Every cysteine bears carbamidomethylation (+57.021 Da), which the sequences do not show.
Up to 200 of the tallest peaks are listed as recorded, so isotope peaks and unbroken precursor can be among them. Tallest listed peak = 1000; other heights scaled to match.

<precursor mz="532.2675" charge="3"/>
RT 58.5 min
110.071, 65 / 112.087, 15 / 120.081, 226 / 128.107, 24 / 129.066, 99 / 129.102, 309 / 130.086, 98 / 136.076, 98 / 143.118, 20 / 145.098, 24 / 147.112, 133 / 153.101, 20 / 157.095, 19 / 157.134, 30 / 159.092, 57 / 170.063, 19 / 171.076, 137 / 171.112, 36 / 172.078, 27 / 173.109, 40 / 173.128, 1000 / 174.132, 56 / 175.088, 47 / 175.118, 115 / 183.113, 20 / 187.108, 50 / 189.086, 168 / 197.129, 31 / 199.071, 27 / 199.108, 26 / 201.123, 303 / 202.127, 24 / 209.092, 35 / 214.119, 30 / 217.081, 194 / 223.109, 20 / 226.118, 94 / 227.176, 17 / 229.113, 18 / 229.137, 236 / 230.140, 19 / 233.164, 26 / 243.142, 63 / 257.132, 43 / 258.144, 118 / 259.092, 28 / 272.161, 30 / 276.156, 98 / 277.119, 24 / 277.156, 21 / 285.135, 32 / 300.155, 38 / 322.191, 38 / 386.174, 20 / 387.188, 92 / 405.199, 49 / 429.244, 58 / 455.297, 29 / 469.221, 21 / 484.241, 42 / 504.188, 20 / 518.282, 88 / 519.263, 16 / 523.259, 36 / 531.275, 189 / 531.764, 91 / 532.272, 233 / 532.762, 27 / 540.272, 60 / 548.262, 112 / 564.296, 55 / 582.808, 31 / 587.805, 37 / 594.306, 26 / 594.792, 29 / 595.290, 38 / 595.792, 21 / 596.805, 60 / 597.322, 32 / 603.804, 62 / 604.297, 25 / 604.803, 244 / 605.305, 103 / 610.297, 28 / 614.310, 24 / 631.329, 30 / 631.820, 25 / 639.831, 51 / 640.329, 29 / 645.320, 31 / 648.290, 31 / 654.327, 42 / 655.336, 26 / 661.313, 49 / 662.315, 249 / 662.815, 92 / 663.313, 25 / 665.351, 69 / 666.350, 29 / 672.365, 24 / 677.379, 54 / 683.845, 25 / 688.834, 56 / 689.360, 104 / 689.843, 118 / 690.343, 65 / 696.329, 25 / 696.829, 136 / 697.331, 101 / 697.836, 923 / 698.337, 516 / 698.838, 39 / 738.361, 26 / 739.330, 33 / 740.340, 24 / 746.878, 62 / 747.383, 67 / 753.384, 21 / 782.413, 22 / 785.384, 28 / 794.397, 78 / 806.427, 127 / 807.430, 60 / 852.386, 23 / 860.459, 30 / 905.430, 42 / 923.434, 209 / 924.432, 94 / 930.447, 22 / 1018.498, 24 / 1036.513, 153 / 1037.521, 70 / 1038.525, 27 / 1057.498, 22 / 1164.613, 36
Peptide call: TDVNKIEEFLEEK at M+1 (prob. 80%); or TDVN[Deamidated]KIEEFLEEK (prob. 5%); or anything else (prob. 15%)
Observed mass: 1593.781 Da (M+1 peak)
Marked peaks for the first candidate: 147.112 y1, 276.156 y2, 405.199 y3, 518.282 y4, 665.351 y5, 794.397 y6, 923.434 y7, 1036.513 y8, 1164.613 y9, 582.808 y9++, 639.831 y10++, 689.360 y11++, 746.878 y12++, 217.081 b2, 129.102 y1-H2O, 130.086 y1-NH3, 258.144 y2-H2O, 387.188 y3-H2O, 905.430 y7-H2O, 1018.498 y8-H2O, 631.329 y10-NH3++, 738.361 y12-NH3++, 199.071 b2-H2O, 540.272 b5-H2O, 782.413 b7-H2O, 189.086 a2, 455.297 int. VNKI, 120.081 imm F, 277.156 y2 M+1, 640.329 y10++ M+1, 666.350 y5 M+1, 747.383 y12++ M+1, 924.432 y7 M+1, 1037.521 y8 M+1, 1038.525 y8 M+2

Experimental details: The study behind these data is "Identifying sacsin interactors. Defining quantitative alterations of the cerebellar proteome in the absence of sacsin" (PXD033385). Species listed for the study: Homo sapiens and Mus musculus. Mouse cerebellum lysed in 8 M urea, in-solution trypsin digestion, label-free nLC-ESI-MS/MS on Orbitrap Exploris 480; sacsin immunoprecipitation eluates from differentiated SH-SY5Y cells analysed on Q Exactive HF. Sample details: strain: C57BL/6; material: cerebellum; genotype: Sacs knockout; extract: whole tissue lysate (8 M urea); method: Orbitrap Exploris 480. Proteins were cut into peptides with trypsin. Fragmentation: HCD.